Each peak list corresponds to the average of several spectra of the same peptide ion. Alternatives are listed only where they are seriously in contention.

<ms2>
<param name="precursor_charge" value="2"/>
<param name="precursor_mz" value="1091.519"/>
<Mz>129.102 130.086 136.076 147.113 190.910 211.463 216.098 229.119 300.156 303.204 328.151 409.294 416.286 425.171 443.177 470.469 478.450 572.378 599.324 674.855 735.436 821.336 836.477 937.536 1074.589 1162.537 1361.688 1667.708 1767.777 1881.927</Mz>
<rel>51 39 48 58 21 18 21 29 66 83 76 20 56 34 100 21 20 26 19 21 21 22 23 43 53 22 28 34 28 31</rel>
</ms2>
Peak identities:
y1 147.113
y3 303.204
y4 416.286
y6 572.378
y7 735.436
y8 836.477
y9 937.536
y10 1074.589
y13 1361.688
b3 328.151
b4 443.177
b7 821.336
b15 1667.708
y1-H2O 129.102
y1-NH3 130.086
b4-H2O 425.171
a3 300.156
int NT 216.098
int DI 229.119
immonium Y 136.076
Peptide matches:
1. (+27.99)-ADIDYNTSEAHTTYGVIGVK | 99%
Theoretical neutral mass: 2181.0226 Da
Bonds covered: 12 of 19
Protein's organism: Escherichia coli
Residues the ladder does not order: A1-I3, Y5-T7, S8-A10, G18-V19

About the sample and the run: The sample was taken from Escherichia coli. The technique used to fragment the peptides was HCD.